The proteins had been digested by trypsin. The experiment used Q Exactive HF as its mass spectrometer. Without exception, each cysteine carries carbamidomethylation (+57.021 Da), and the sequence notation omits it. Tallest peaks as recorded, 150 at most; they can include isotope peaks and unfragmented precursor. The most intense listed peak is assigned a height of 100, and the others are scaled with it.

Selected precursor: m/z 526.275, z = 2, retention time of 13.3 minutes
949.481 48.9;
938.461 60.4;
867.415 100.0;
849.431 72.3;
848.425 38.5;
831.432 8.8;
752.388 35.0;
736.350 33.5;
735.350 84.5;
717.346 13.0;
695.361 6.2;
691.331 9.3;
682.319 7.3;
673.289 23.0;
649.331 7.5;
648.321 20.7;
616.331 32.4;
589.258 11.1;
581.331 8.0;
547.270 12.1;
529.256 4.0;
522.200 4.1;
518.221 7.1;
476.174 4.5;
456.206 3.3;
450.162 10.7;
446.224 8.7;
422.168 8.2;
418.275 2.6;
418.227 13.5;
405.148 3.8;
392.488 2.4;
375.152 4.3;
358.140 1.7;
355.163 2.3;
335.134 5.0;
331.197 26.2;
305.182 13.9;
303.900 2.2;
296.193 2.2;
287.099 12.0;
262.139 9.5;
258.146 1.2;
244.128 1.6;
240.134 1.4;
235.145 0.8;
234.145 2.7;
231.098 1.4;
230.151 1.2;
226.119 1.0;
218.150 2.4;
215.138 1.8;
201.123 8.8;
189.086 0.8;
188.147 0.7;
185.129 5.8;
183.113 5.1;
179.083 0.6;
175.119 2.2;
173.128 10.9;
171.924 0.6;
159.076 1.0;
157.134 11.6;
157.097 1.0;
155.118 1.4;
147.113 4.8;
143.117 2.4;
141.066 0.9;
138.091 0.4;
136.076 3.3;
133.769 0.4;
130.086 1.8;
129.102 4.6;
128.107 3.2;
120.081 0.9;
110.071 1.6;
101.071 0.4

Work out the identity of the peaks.
y1 = 147.113; y2 = 218.150; y3 = 305.182; y5 = 581.331; y6 = 695.361; y7 = 752.388; y8 = 867.415; y9 = 938.461; b2 = 185.129; y1-H2O = 129.102; y1-NH3 = 130.086; y2-NH3 = 201.123; a2 = 157.134; int DGN = 287.099; int GNY = 335.134; int DGNY = 450.162; imm(Y) = 136.076

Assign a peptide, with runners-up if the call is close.
1. LADGNYISAK - 99%
Likely interfering peptide: VTLSTEGVDK (2+), giving y2 = 262.139; y4 = 418.227; y5 = 547.270; y6 = 648.321; y7 = 735.350; y9 = 949.481